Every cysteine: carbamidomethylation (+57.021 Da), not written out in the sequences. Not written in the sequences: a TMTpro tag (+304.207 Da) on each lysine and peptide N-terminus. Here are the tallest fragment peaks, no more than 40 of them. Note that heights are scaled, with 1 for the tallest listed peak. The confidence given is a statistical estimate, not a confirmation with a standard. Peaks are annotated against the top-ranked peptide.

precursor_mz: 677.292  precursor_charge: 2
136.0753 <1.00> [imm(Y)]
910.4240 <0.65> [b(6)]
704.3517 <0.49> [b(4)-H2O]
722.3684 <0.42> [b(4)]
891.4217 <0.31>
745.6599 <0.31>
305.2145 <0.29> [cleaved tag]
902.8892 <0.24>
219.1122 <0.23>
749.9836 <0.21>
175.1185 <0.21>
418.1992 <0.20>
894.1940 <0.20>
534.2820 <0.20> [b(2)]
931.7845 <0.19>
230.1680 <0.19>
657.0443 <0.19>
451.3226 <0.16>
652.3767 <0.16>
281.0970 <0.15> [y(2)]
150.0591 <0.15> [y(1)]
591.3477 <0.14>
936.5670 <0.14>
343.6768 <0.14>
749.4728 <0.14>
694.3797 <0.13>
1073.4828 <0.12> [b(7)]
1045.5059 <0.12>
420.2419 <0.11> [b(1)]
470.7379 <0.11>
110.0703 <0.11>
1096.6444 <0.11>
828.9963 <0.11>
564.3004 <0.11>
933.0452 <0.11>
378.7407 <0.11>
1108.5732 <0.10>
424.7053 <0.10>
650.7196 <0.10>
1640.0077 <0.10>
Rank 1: DNSTMGYMM
How sure: firm, 99%
Next best: nothing close
Modified residues: only the fixed ones
Molecular formula: C49[13C]7H89N11[15N]2O19S3
Matched intensity: 43%
Bonds covered: 6 of 8
Specificity: one end was not made by the enzyme

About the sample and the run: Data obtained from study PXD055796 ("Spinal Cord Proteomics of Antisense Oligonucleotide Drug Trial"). The material is from Homo sapiens. Urea lysis, LysC/trypsin digestion, HLB desalting, TMT labelling with a pooled internal standard per batch, high-pH reversed-phase offline fractionation, nano C18 180-min gradient, data-dependent HCD MS/MS on Orbitrap Astral. Recorded for this sample: run type: fraction series; material: spinal cord tissue; extract: high-pH reversed-phase peptide fraction; fraction: 56. The peptides result from digestion with trypsin. The mass spectrometer used was Orbitrap Astral, with HCD as the fragmentation method.